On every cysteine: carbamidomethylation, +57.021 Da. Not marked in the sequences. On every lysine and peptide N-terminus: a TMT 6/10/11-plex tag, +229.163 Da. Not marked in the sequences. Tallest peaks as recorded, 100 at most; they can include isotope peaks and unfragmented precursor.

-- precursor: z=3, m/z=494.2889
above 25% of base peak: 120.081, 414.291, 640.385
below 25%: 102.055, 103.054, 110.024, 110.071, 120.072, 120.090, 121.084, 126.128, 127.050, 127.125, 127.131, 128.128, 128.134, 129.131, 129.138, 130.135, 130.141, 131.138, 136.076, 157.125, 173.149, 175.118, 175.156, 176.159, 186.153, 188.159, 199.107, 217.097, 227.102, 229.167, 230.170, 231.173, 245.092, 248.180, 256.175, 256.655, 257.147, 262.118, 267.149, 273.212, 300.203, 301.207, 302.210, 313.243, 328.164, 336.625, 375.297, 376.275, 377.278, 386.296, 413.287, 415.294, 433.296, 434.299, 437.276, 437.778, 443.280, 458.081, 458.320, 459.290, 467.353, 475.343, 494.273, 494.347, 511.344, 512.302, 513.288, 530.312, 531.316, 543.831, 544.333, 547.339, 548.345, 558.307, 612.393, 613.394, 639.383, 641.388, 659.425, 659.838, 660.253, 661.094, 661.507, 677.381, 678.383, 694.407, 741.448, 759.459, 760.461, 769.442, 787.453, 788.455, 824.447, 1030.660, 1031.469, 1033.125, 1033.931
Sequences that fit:
1. ALPEFFNGK	firm
Chemical formula: C65[13C]8H111N13[15N]2O17
Monoisotopic mass: 1479.8491 Da
Explained intensity: 88%
Bond coverage: 8 of 8
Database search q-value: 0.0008
Order not shown by the fragments: none
Peak identities:
120.081 → F immonium
414.291 → b2
640.385 → b4
433.296 → y2
547.339 → y3
301.207 → b1
230.170 → intact tag
130.135 → reporter
128.128 → reporter
127.125 → reporter
127.131 → reporter
129.138 → reporter
129.131 → reporter
126.128 → reporter
530.312 → y3-NH3
128.134 → reporter
612.393 → a4
376.275 → y1
759.459 → a5
787.453 → b5
121.084 → F immonium iso1
641.388 → b4 iso1
386.296 → a2
415.294 → b2 iso1
694.407 → y4
273.212 → a1
677.381 → y4-NH3
227.102 → int PE
130.141 → reporter
131.138 → reporter
788.455 → b5 iso1
548.345 → y3 iso1
434.299 → y2 iso1
511.344 → b3
613.394 → a4 iso1
262.118 → int FN
199.107 → int PE-CO
760.461 → a5 iso1
531.316 → y3-NH3 iso1
302.210 → b1 iso1
231.173 → intact tag iso1
102.055 → E immonium
377.278 → y1 iso1
678.383 → y4-NH3 iso1
769.442 → b5-H2O
824.447 → y5-NH3

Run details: Organism: Mus musculus. Conditions of this sample: material: primary lung fibroblasts; tmt channels: control, hypoosmotic, hyperosmotic, low temperature, high temperature (duplicates) mixed in one run. Cleaved with trypsin. Mass spectrometer Q Exactive, fragmentation HCD.